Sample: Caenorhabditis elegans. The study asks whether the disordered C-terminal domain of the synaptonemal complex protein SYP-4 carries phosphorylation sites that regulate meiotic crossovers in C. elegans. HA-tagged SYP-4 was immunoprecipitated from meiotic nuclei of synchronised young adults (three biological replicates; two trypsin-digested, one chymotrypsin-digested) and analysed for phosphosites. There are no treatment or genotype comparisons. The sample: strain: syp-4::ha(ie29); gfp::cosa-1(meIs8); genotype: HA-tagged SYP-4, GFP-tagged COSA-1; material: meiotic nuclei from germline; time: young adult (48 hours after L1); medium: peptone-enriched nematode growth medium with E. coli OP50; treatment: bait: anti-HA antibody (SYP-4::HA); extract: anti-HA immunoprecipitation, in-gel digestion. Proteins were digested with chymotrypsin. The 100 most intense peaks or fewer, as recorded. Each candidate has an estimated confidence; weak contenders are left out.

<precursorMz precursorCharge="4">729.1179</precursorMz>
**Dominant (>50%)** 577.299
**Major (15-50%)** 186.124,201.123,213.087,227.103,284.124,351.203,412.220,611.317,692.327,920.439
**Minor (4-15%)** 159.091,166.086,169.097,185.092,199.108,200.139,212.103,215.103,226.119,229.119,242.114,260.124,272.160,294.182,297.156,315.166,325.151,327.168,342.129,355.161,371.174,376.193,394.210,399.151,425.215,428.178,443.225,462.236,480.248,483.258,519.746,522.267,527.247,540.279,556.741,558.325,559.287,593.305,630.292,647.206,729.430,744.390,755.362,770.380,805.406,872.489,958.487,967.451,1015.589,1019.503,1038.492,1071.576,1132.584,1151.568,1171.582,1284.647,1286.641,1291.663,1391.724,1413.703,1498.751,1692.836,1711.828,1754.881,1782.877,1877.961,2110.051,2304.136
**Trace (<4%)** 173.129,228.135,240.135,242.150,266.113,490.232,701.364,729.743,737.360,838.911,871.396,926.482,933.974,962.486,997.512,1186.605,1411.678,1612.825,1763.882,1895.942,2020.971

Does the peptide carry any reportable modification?
No, there is none to report.

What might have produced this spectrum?
APDAKQPNTDLGEGKTSALVDLDPEGKF
Reliability: firm, 99%
Competing matches: n/a

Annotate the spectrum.
166.086 → y1
169.097 → b2
185.092 → int. PD-CO
186.124 → int. GK
199.108 → int. PE-CO
200.139 → int. AK
201.123 → int. DL-CO
212.103 → int. PN
213.087 → int. PD
215.103 → int. VD
226.119 → int. QP
227.103 → int. PE
229.119 → int. DL
242.114 → int. TSA-H2O
260.124 → int. TSA
266.113 → b3-H2O
272.160 → int. SAL
284.124 → b3
294.182 → y2
297.156 → b6-H2O 2+
315.166 → int. DAK
327.168 → a4
342.129 → int. DPE
351.203 → y3
355.161 → b4
399.151 → int. DPEG
412.220 → int. PDAK
428.178 → int. PNTD
443.225 → int. DAKQ
462.236 → b9 2+
480.248 → y4
483.258 → b5
519.746 → b10 2+
540.279 → int. PDAKQ
559.287 → y5-H2O
577.299 → y5
593.305 → b6-H2O
611.317 → b6
692.327 → y6
805.406 → y7
920.439 → y8
997.512 → b20 2+
1019.503 → y9
1038.492 → b10
1132.584 → y10
1151.568 → b11
1186.605 → y11-NH3
1692.836 → b17-H2O

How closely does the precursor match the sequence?
From the calculated m/z, 729.1174, an error of +0.7 ppm follows.

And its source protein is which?
Probable arginine kinase F46H5.3 (F46H5.3, Q10454), residues 132 to 159.

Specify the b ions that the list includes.
b2, b3, b4, b5, b6, b9, b10, b11 and b20.

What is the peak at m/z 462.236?
The m/z 462.236 peak is b9 2+, meaning the first 9 residues (APDAKQPNT), charge 2+.